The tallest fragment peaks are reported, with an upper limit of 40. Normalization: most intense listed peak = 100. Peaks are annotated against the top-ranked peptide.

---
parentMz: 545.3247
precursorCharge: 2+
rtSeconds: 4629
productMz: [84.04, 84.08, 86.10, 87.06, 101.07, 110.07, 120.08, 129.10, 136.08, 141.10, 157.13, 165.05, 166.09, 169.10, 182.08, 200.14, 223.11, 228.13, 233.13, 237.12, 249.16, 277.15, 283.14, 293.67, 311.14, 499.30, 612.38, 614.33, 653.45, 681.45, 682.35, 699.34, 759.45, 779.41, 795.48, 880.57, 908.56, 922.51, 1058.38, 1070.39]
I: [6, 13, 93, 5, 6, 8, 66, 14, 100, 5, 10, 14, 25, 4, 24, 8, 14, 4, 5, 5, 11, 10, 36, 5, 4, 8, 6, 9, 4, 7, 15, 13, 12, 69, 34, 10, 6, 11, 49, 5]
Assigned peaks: Q-17 immonium (84.04); L/I immonium (86.10); N immonium (87.06); Q immonium (101.07); Y immonium (136.08); a(2) (157.13); y(1) (182.08); y(2)-18 (277.15); a(6) (653.45); b(6) (681.45); b(7) (795.48); a(8) (880.57); b(8) (908.56)
Proposed peptide: ALQRLVNLY (confidence 90%)
Modified residues: none; Calculated monoisotopic mass: 1088.6342 Da; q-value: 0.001; From protein: Rho guanine nucleotide exchange factor 2 (ARHGEF2, Q92974); Residues: 738-746; Measured neutral mass: 1088.635 Da; Residues whose order the peaks leave open: A1-V6

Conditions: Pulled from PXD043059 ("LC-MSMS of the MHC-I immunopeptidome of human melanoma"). The biological source of the sample is Homo sapiens. Recorded for this sample: extract: MHC class I immunoprecipitated peptides. No protease step here; the peptides were measured undigested. Instrument | orbitrap.